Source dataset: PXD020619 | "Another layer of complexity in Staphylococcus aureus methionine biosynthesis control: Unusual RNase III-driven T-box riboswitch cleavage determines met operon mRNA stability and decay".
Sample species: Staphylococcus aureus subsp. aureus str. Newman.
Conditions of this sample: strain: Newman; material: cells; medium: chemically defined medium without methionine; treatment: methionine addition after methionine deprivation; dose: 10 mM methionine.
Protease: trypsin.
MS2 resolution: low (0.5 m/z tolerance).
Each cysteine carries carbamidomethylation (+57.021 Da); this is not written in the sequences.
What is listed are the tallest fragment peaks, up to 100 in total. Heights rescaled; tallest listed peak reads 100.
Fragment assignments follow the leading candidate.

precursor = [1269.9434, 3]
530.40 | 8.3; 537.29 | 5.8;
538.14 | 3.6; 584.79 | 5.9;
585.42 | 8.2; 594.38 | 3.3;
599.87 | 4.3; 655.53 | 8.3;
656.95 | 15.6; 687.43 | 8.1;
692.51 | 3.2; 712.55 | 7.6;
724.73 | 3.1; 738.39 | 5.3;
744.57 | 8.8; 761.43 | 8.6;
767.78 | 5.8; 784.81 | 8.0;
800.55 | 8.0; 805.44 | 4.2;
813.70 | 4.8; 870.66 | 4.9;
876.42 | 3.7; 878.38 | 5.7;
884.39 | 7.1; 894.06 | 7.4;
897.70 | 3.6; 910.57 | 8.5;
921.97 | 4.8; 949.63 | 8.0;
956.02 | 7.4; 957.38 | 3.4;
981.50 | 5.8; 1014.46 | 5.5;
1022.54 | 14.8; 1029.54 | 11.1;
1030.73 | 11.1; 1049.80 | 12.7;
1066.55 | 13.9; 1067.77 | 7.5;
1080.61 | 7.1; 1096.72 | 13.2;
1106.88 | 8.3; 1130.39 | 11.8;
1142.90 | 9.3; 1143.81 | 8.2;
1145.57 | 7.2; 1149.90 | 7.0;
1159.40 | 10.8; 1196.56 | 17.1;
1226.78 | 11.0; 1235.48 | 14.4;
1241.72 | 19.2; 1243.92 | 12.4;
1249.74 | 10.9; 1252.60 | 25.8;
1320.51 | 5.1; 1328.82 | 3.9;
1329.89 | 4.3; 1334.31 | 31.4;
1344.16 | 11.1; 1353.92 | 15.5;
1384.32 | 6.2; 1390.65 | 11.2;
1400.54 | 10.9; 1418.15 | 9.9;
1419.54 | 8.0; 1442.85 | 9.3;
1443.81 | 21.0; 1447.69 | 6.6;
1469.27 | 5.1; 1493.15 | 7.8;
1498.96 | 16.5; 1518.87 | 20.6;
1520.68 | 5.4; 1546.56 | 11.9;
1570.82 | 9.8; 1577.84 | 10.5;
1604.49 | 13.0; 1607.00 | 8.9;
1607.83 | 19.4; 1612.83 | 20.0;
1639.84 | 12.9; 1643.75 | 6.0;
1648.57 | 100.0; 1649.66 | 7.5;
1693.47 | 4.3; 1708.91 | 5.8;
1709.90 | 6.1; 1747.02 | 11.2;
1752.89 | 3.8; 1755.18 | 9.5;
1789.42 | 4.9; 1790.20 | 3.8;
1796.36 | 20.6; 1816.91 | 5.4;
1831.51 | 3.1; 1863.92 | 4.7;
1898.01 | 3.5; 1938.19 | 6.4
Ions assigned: {"y(7)": 655.53, "y(8)": 712.55, "y(10)": 870.66, "y(18)": 1518.87, "y(21)": 1863.92, "b(9)": 1014.46, "b(13)": 1442.85, "b(14)": 1570.82, "b(19) 2+": 1022.54, "b(21) 2+": 1145.57, "b(27) 2+": 1390.65, "b(28) 2+": 1419.54, "b(33) 2+": 1612.83, "b(34) 2+": 1648.57, "b(38) 2+": 1831.51, "y(19)-H2O 2+": 800.55, "b(8)-NH3": 884.39}
Suggested sequence: AAEESREQIEDAIQGADMVFVTSGMGGGTGTGAAPVVAK, very likely; else AAEESREQIEDAIQGADMVFVTAGM(ox)GGGTGTGAAPVVAK, long shot
Modifications: none; Theoretical neutral mass: 3806.8091 Da; Share of listed intensity explained: 25%; Precursor neutral mass: 3806.808 Da; Stretches of unproven order: A1-I9, E10-I13, G15-M18, F20-V21, T22-G27, G30-T31, P35-A38